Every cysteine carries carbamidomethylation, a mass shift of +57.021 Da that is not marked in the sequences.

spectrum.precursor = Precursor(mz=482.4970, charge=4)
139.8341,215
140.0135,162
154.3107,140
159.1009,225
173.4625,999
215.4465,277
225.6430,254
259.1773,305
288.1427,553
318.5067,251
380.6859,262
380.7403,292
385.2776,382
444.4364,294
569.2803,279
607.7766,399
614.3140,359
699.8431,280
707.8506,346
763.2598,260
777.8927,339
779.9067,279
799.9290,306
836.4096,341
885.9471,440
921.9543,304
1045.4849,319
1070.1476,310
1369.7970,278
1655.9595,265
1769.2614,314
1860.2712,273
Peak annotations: z1 159.1009, z2 288.1427, z10 2+ 607.7766, z12 2+ 699.8431, z13 2+ 777.8927, c3 259.1773
Hits:
* ALGDRLAEAFAEELHER - 90%
Molecular formula: C83H131N25O28 | Calculated monoisotopic mass: 1925.9595 Da | Explained intensity: 20% | Backbone bonds with an ion: 6 of 16 | From protein: Methionine synthase (Mtr, A6H5Y3) | Residues: 1116-1132 | Order taken from the database: A1-G3, L6-A7, E8-H15

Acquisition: Organism of origin: Mus musculus. Sample details: run type: fraction series; strain: C57BL/6; material: hippocampus; extract: synaptosome fraction; treatment: DSSO cross-linking; fraction: SCX fraction 19. Digested with trypsin. Fragmentation by ETD; spectra measured on LTQ Orbitrap Elite.